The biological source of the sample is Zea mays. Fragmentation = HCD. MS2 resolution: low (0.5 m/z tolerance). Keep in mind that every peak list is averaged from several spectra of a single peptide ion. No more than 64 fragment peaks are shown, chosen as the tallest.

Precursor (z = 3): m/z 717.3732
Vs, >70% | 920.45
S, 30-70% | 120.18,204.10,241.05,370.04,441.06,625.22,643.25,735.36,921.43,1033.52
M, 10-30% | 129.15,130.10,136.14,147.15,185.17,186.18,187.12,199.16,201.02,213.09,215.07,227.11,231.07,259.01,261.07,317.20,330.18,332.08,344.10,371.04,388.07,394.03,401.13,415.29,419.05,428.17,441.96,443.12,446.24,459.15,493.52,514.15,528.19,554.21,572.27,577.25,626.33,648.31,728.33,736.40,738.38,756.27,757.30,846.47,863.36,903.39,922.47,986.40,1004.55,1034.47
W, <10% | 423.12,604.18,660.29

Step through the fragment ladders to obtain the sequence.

Since the precursor at m/z 717.3732 has charge 3+, its neutral mass is 2149.098 Da.

y ladder, starting at 19.018 for water plus a proton, read from the C-terminus:
y1 147.15: +128.13 = K/Q
y2 204.10: +56.95 = G
y3 317.20: +113.10 = L/I
y4 446.24: +129.04 = E
y5 577.25: +131.01 = M
y6 648.31: +71.06 = A
y7 735.36: +87.05 = S
y8 863.36: +128.00 = K/Q
y9 920.45: +57.09 = G
y10 1033.52: +113.07 = L/I
From the last y ion up to MH+: 1116.59 = an unresolved gap

b ions: N-terminus first, starting mass one proton (1.007):
b2 259.01: +258.00 = maybe E + E
b3 388.07: +129.06 = E
b4 459.15: +71.08 = A
b5 572.27: +113.12 = L/I
b6 643.25: +70.98 = A
b7 756.27: +113.02 = L/I
b8 903.39: +147.12 = F
b9 1004.55: +101.16 = T

Across the two ladders, b 1004.55 to the complement of y 1033.52: 113.04 = L/I

Reading, N- to C-terminus: <gap 258.00>EALALFTLLG(K/Q)SAMELG(K/Q) (unresolved stretches are given as masses). Mass does not tell L from I, so L stands for either.

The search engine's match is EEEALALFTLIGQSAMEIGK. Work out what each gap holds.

258.00 = EE (calculated 258.085)
The peptide's calculated mass is 2149.098 Da.

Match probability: 99%
Peak labels: [(920.45, "y9+"), (441.06, "b4-H2O+"), (1033.52, "y10+"), (204.10, "y2+"), (120.18, "F immonium"), (921.43, "y9+ isotope"), (370.04, "b3-H2O+"), (643.25, "b6+"), (625.22, "b6-H2O+"), (241.05, "b2-H2O+"), (735.36, "y7+"), (317.20, "y3+"), (756.27, "b7+"), (231.07, "a2+"), (554.21, "b5-H2O+"), (446.24, "y4+"), (577.25, "y5+"), (648.31, "y6+"), (903.39, "b8+"), (1034.47, "y10+ isotope"), (187.12, "y2-NH3+"), (846.47, "y16++ or y8-NH3+"), (863.36, "y8+"), (459.15, "b4+"), (572.27, "b5+"), (738.38, "b7-H2O+"), (441.96, "b4-H2O+ isotope"), (626.33, "b6-H2O+ isotope"), (757.30, "b7+ isotope"), (259.01, "b2+"), (1004.55, "b9+"), (388.07, "b3+"), (736.40, "y7+ isotope"), (147.15, "y1+"), (728.33, "a7+"), (371.04, "b3-H2O+ isotope")]